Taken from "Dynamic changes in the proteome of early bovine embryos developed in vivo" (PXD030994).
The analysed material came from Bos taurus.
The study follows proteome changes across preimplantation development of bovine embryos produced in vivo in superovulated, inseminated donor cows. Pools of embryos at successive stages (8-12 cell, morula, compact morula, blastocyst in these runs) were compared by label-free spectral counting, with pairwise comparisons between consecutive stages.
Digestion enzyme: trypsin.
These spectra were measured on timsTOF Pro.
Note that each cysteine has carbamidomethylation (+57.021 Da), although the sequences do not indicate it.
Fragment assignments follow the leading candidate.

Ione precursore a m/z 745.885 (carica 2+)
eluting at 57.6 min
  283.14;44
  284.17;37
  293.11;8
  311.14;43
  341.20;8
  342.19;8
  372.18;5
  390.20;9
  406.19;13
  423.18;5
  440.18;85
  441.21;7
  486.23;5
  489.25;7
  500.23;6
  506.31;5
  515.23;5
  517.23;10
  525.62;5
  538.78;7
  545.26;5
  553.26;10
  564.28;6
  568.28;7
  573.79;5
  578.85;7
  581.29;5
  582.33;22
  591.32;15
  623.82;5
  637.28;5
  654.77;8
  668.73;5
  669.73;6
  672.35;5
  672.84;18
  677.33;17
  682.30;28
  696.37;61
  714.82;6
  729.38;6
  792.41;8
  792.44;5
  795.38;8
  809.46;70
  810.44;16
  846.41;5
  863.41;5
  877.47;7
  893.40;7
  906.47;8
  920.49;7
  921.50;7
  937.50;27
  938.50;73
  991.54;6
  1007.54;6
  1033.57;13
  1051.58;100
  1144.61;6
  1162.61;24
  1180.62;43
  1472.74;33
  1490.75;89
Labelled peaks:
284.17,y2+ +HK
582.33,y5+ +IQG
696.37,y6+ +N
809.46,y7+ +L
938.50,y8+ +E
1051.58,y9+ +L
1180.62,y10+ +E
672.35,y11++ +Y
311.14,b2+ +FY
440.18,b3+ +E
553.26,b4+ +L
682.30,b5+ +E
795.38,b6+ +L
792.44,y7-NH3+
920.49,y8-H2O+
1033.57,y9-H2O+
1162.61,y10-H2O+
283.14,a2+
1490.75,precursor+
293.11,internal-YE
406.19,internal-YEL
921.50,y8-H2O+ isotope
Suggested sequence: FYELELNIQGHK, very strong, 99%
Modified residues: none | Monoisotopic mass: 1489.7565 Da | Bond coverage: 8 of 11 | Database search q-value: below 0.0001 | Protein: Ubiquitin carboxyl-terminal hydrolase 48 (USP48, A0AAA9TUA9) | Observed mass: 1489.755 Da | Residues whose order the peaks leave open: I8-G10, H11-K12